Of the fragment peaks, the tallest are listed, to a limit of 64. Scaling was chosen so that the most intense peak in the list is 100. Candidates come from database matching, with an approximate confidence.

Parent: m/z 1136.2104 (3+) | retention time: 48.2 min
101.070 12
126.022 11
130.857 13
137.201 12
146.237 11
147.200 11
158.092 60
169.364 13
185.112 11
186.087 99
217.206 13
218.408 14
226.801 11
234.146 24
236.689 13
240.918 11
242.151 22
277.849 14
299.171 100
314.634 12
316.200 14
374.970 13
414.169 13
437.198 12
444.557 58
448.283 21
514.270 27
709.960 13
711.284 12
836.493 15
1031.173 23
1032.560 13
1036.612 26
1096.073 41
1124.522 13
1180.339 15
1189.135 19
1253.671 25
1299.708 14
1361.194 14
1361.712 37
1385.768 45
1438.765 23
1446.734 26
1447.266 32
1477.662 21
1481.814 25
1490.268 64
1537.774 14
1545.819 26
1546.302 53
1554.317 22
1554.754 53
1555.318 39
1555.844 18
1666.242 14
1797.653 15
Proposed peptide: NALQSGNSQESVTEQDSKDSTYSLSSTLTLSK at M+1
Est. probability: 0.45
Interpreted peaks:
101.070 12 imm(Q)
126.022 11 unknown
130.857 13 unknown
137.201 12 unknown
146.237 11 unknown
147.200 11 unknown
158.092 60 a(2)
169.364 13 unknown
185.112 11 unknown
186.087 99 b(2)
217.206 13 unknown
218.408 14 unknown
226.801 11 unknown
234.146 24 y(2)
236.689 13 unknown
240.918 11 unknown
242.151 22 unknown
277.849 14 unknown
299.171 100 b(3)
314.634 12 unknown
316.200 14 unknown
374.970 13 unknown
414.169 13 unknown
437.198 12 unknown
444.557 58 unknown
448.283 21 y(4)
514.270 27 b(5)
709.960 13 unknown
711.284 12 unknown
836.493 15 unknown
1031.173 23 unknown
1032.560 13 unknown
1036.612 26 y(10)
1096.073 41 unknown
1124.522 13 unknown
1180.339 15 unknown
1189.135 19 unknown
1253.671 25 unknown
1299.708 14 unknown
1361.194 14 unknown
1361.712 37 unknown
1385.768 45 unknown
1438.765 23 unknown
1446.734 26 unknown
1447.266 32 unknown
1477.662 21 unknown
1481.814 25 unknown
1490.268 64 unknown
1537.774 14 unknown
1545.819 26 unknown
1546.302 53 unknown
1554.317 22 unknown
1554.754 53 unknown
1555.318 39 unknown
1555.844 18 unknown
1666.242 14 unknown
1797.653 15 unknown

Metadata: Derived from Homo sapiens. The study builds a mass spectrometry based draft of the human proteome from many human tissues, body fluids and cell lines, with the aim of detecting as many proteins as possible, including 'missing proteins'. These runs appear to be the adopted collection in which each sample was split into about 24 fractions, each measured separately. Fragmentation by HCD.